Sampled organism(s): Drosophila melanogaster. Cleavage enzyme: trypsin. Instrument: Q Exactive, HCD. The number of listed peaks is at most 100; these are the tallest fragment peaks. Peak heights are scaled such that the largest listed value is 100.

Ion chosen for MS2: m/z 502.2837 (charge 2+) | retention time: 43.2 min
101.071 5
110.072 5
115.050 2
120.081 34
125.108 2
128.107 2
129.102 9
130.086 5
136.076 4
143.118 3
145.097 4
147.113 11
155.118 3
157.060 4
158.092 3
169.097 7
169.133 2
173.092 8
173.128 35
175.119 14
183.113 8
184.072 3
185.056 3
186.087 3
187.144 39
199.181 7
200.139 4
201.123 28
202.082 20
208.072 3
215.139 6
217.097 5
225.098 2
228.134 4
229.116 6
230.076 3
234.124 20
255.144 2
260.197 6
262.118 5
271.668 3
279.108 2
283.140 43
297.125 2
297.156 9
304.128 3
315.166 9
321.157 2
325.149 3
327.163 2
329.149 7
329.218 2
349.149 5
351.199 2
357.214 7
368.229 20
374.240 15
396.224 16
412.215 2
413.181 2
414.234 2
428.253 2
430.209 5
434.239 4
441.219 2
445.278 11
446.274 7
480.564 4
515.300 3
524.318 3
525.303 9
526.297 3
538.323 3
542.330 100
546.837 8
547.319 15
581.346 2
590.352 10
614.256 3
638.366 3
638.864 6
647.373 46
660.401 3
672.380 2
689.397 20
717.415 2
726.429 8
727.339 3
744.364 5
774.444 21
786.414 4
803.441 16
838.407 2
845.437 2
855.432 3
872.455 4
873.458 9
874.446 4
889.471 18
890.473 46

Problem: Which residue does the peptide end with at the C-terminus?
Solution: Lysine (K).

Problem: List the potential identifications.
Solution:
  ISNFPANIK (0.99)

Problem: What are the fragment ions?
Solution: 120.081: Imm-F | 129.102: y1-H2O | 130.086: y1-NH3 | 147.113: y1 | 158.092: int AN-CO | 169.097: int PA | 173.128: a2 | 183.113: b2-H2O | 184.072: int SN-H2O | 186.087: int AN | 200.139: int NI-CO | 201.123: b2 | 202.082: int SN | 228.134: int NI | 234.124: int NF-CO | 260.197: y2 | 262.118: int NF | 271.668: y5 2+ | 283.140: int PAN | 297.156: b3-H2O | 315.166: b3 | 349.149: int SNF | 357.214: y3-NH3 | 374.240: y3 | 396.224: int PANI | 428.253: y4-NH3 | 430.209: int NFPA | 445.278: y4 | 525.303: y5-NH3 | 542.330: y5 | 689.397: y6 | 727.339: b7-NH3 | 744.364: b7 | 786.414: y7-NH3 | 803.441: y7 | 872.455: y8-H2O | 890.473: y8